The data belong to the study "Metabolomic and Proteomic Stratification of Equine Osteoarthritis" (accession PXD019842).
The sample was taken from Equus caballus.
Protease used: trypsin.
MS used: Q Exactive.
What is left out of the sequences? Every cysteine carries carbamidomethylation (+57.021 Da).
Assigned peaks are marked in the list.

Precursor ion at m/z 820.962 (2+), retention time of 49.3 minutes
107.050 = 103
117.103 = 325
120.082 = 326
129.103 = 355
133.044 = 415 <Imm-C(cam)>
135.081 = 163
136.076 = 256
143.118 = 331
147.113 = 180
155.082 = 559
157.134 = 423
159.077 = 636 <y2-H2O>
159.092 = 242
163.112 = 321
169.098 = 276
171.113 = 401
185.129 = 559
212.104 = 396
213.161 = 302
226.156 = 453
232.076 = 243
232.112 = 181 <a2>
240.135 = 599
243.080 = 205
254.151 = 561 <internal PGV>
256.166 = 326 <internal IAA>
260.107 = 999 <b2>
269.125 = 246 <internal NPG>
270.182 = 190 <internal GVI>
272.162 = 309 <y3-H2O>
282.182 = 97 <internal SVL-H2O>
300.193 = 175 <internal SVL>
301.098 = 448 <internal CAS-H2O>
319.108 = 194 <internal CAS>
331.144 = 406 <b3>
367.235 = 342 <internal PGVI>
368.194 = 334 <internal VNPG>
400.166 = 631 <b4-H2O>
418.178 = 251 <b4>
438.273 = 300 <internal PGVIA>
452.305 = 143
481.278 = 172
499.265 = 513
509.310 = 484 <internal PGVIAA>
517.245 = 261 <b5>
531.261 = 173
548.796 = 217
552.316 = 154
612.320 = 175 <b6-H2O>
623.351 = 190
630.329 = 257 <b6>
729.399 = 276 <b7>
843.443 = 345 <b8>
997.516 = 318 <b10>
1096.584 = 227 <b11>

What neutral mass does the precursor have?
Evaluating 2 × (m/z − 1.00728) gives 1639.909 Da.

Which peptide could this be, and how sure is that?
VCASVLVNPGVIAAIGT (prob. 99%)

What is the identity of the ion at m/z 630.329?
The signal at m/z 630.329 is annotated b6: the first 6 residues (VCASVL), charge 1+.